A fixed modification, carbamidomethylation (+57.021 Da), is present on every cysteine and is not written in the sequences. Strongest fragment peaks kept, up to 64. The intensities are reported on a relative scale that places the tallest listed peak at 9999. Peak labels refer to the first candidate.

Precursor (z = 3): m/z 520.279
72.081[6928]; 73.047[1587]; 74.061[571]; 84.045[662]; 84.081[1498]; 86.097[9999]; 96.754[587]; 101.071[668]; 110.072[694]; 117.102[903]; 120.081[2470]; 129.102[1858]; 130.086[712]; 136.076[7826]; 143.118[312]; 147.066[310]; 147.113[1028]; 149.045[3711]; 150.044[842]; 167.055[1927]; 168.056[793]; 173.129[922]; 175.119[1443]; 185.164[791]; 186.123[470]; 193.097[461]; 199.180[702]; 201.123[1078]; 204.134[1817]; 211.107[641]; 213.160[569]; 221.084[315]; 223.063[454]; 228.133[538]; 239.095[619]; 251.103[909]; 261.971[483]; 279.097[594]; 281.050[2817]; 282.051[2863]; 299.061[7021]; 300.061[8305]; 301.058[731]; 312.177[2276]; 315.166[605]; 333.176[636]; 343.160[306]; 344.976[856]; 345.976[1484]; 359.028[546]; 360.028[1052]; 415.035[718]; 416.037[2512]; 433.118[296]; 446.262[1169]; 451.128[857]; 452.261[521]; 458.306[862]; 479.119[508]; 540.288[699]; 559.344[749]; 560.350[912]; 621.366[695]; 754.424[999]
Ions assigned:
- 175.119: y1 +R
- 312.177: y2 +H
- 540.288: y4 +LD
- 754.424: y6 +TL
- 228.133: b2 +VQ
- 343.160: b3 +D
- 211.107: b2-NH3
- 315.166: a3
- 72.081: immonium V
- 74.061: immonium T
- 84.045: immonium Q-NH3
- 86.097: immonium L/I
- 101.071: immonium Q
- 110.072: immonium H
- 136.076: immonium Y
Putative peptide: VQDYVSLTLLDHR
Confidence in the match: near certain, 99%
Competing matches: nothing close
Calculated monoisotopic mass: 1557.8151 Da | Intensity explained: 35% | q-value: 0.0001 | Precursor neutral mass: 1557.815 Da

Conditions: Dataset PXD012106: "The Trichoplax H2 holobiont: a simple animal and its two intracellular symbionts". Source species: Trichoplax sp. H2. Recorded for this sample: material: whole animals. Digested with trypsin. The spectra come from Q Exactive, and fragmentation was by HCD.